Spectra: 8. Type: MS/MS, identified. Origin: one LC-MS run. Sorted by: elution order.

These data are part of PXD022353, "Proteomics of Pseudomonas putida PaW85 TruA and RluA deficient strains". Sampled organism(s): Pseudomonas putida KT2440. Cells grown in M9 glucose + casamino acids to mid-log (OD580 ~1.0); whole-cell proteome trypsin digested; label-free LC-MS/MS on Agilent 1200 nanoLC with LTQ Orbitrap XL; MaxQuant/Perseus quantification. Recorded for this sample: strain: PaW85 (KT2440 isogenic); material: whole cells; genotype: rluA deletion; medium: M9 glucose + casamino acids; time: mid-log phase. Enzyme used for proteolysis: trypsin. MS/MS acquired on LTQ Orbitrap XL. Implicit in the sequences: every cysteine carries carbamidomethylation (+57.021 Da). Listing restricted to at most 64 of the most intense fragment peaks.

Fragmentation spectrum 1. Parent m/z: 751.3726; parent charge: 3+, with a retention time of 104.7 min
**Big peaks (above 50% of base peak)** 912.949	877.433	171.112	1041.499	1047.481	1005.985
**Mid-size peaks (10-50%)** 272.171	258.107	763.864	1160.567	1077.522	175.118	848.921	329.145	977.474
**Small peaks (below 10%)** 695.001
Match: VAAGEAGGITQHIGAYHVETDR, probability 0.90
Error: -1.0 ppm | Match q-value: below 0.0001 | Neutral mass: 2251.096 Da
Identified fragments:
ion	m/z
b2	171.112
y1	175.118
AGE internal	258.107
AAGE internal	329.145
y13 2+	763.864
y15 2+	848.921
y16 2+	877.433
y17 2+	912.949
y18 2+	977.474
y19 2+	1005.985
y20 2+	1041.499
y9	1047.481
y10	1160.567

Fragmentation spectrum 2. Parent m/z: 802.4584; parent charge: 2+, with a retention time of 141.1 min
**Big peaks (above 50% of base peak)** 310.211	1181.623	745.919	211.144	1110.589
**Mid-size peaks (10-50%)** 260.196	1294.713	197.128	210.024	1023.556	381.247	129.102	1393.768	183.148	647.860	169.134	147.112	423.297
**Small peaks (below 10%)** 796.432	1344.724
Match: IPVIASGGIHNLGDIK, probability 0.99
Error: -4.4 ppm | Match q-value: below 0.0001 | Neutral mass: 1602.902 Da
Identified fragments:
ion	m/z
y1-H2O	129.102
y1	147.112
PV-CO internal	169.134
a2	183.148
PV internal	197.128
b2	211.144
y2	260.196
b3	310.211
PVIA internal	381.247
b4	423.297
y13 2+	647.860
y15 2+	745.919
y7	796.432
y10	1023.556
y11	1110.589
y12	1181.623
y13	1294.713
b14	1344.724
y14	1393.768

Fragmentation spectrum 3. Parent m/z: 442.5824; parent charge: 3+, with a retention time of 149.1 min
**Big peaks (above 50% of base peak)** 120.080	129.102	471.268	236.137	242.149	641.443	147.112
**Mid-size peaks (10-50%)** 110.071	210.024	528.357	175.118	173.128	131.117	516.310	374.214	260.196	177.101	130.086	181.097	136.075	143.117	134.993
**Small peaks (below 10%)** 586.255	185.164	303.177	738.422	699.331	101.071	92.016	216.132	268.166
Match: GFAQALPGLPAGAR, probability 0.90
Error: +0.2 ppm | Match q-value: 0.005 | Neutral mass: 1324.725 Da
Identified fragments:
ion	m/z
Q immonium	101.071
F immonium	120.080
y1	175.118
a2	177.101
y5 2+	236.137
LPG internal	268.166
y3	303.177
y4	374.214
y5	471.268
y8	738.422

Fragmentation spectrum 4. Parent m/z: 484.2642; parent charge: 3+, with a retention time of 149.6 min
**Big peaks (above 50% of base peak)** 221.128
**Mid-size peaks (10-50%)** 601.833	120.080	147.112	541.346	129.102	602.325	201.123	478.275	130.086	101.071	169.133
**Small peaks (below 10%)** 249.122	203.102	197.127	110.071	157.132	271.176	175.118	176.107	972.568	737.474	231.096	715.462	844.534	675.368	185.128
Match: TFTEQELKDLVK, probability 0.90
Error: -0.5 ppm | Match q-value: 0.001 | Neutral mass: 1449.771 Da
Identified fragments:
ion	m/z
Q immonium	101.071
F immonium	120.080
y1-H2O	129.102
y1-NH3	130.086
y1	147.112
TE-CO internal	203.102
a2	221.128
TE internal	231.096
b2	249.122
y8-NH3 2+	478.275
y10 2+	601.833
y11 2+	675.368
y6	715.462
y8	972.568

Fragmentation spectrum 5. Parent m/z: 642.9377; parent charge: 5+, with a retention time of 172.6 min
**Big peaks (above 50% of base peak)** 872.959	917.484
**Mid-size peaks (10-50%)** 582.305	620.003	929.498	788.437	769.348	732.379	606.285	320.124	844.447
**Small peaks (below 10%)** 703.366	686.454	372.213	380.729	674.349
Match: VRLTNGFEVSSYIGGEGHNLQEHSVVLIR, probability 0.90
Error: -1.9 ppm | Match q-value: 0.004 | Neutral mass: 3209.652 Da
Identified fragments:
ion	m/z
y16 3+	582.305
y17 3+	620.003
y18 3+	674.349
y6	686.454
y19 3+	703.366
y20 3+	732.379
b7	788.437
y15 2+	844.447
y16 2+	872.959
b8	917.484
y17 2+	929.498

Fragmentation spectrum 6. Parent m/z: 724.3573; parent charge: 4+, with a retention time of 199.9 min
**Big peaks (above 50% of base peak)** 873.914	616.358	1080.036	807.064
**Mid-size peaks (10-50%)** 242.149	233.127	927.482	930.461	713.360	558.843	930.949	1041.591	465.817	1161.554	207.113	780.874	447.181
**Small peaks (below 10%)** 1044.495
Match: GLAYAPYADLIWCETAKPDLDEARR, probability 0.90
Error: -2.3 ppm | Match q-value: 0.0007 | Neutral mass: 2893.400 Da
Identified fragments:
ion	m/z
b3	242.149
y13 2+	780.874
y20 3+	807.064
y14 2+	873.914
y15 2+	930.461
y17 2+	1044.495
y18 2+	1080.036
y19 2+	1161.554

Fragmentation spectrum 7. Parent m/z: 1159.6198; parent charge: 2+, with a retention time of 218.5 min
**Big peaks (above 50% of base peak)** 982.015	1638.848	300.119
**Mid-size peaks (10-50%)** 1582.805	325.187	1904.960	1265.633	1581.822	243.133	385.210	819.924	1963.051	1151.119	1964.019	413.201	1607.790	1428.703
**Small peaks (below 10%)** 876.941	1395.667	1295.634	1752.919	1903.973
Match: ELLPLNPLYSEELKNYLNR, probability 0.90
Error: -2.9 ppm | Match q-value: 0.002 | Neutral mass: 2317.225 Da
Identified fragments:
ion	m/z
b2	243.133
PLN internal	325.187
y13 2+	819.924
y14 2+	876.941
y16 2+	982.015
precursor-NH3 2+	1151.119
y10	1265.633
y11	1428.703
y13	1638.848
y14	1752.919
y16	1963.051

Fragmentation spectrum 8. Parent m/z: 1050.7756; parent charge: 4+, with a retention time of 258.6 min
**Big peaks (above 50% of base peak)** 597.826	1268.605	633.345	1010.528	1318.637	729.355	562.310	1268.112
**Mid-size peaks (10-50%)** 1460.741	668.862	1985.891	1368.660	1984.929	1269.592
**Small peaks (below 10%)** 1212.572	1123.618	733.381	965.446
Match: DSYLHIPAIIAAAEVTGATAIHPGYGFLAENADFAEQVEK, probability 0.90
Error: -2.8 ppm | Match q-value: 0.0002 | Neutral mass: 4199.073 Da
Identified fragments:
ion	m/z
b10 2+	562.310
b11 2+	597.826
b12 2+	633.345
b13 2+	668.862
b6	729.355
b14 2+	733.381
y8	965.446
b9	1010.528
b10	1123.618
y24 2+	1268.112
y24 2+ isotope	1268.605
y25 2+	1318.637
y18	1984.929